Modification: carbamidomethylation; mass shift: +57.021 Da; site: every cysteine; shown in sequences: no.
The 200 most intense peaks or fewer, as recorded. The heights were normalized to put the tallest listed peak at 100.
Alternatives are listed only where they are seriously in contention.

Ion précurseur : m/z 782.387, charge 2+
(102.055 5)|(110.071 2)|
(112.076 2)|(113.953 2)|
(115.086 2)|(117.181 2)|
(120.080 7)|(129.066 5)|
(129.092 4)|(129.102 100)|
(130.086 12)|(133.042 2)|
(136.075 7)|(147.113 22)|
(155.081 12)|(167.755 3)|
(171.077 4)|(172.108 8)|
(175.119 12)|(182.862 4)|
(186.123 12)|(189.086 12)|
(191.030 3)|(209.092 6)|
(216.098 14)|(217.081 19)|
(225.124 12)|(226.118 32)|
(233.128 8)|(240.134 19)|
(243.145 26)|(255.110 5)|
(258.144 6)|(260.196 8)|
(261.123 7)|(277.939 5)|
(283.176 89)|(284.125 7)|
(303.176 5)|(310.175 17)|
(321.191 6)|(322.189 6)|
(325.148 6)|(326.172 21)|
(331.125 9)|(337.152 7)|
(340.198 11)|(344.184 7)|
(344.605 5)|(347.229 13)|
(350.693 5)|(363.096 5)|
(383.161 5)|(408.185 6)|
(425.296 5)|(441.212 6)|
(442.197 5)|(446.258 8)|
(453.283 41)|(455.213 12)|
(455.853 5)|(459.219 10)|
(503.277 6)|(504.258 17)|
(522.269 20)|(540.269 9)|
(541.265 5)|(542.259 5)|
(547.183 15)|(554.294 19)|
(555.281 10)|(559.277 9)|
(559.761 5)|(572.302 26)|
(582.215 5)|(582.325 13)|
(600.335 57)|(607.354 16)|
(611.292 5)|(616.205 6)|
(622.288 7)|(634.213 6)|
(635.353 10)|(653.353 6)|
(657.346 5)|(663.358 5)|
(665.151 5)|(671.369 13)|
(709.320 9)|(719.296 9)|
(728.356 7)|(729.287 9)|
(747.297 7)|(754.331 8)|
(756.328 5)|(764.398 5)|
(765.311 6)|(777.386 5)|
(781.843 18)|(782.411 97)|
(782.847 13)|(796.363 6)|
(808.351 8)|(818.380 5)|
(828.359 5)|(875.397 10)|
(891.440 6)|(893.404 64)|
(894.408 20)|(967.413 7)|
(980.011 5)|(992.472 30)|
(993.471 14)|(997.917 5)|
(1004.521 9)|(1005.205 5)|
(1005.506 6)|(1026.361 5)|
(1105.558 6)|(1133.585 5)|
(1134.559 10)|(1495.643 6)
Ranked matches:
1. SENKIVPSSCDSLK [firm, 99%]
Formula: C64H110N18O25S; Observed mass: 1562.759 Da; Order not shown by the fragments: S1-E2, P7-S8, C10-D11
Fragment assignments:
y1	147.113
y2	260.196
y3	347.229
y5	622.288
y6	709.320
y8	893.404
y9	992.472
y10	1105.558
b2	217.081
b3	331.125
b4	459.219
b5	572.302
b6	671.369
y1-H2O	129.102
y1-NH3	130.086
y8-H2O	875.397
b4-H2O	441.212
b4-NH3	442.197
b5-H2O	554.294
b5-NH3	555.281
b6-H2O	653.353
a2	189.086
internal SCD	363.096
internal PSSCD	547.183
internal PSSCDS	634.213
imm(E)	102.055
imm(C(cam))	133.042
y8 13C	894.408
y9 13C	993.471

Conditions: Experimental condition: run type: standard. Acquired with HCD fragmentation. Material: synthetic peptides.